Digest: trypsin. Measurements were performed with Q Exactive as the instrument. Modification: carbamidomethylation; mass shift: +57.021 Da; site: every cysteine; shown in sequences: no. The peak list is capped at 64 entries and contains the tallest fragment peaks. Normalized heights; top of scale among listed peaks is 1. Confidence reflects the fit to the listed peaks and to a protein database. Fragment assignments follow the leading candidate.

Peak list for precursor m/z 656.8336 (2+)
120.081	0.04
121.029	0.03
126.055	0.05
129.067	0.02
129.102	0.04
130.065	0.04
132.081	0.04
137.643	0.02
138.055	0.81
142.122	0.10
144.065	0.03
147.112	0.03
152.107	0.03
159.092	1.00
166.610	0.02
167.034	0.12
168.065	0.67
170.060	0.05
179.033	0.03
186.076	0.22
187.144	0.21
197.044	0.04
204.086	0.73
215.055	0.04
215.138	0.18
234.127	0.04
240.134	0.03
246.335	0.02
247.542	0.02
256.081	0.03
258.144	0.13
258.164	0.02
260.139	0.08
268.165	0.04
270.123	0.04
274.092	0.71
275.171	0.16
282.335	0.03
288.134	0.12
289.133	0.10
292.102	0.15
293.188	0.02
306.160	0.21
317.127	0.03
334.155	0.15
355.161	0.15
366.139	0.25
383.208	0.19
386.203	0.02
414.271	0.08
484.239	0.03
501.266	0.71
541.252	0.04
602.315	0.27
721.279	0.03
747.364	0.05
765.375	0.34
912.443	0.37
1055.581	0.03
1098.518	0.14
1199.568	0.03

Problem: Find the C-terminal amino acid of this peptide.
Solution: That is lysine (K).

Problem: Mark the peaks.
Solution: 147.112 y1; 275.171 y2; 501.266 y4; 602.315 y5; 765.375 y6; 912.443 y7; 1098.518 y8; 1199.568 y9; 215.138 b2; 129.102 y1-H2O; 258.144 y2-NH3; 386.203 y3-H2O; 484.239 y4-NH3; 747.364 y6-H2O; 541.252 y8-NH3²⁺; 383.208 b3-H2O; 187.144 a2; 260.139 int. TW-CO; 270.123 int. TW-H2O; 288.134 int. TW; 306.160 int. WF-CO; 334.155 int. WF; 355.161 int. PEQ; 120.081 F immonium; 159.092 W immonium

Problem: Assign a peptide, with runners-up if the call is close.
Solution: LTWFYTPEQK
Posterior probability: 99%

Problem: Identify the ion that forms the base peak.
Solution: Ion W immonium is the peak at m/z 159.092: the immonium ion of tryptophan.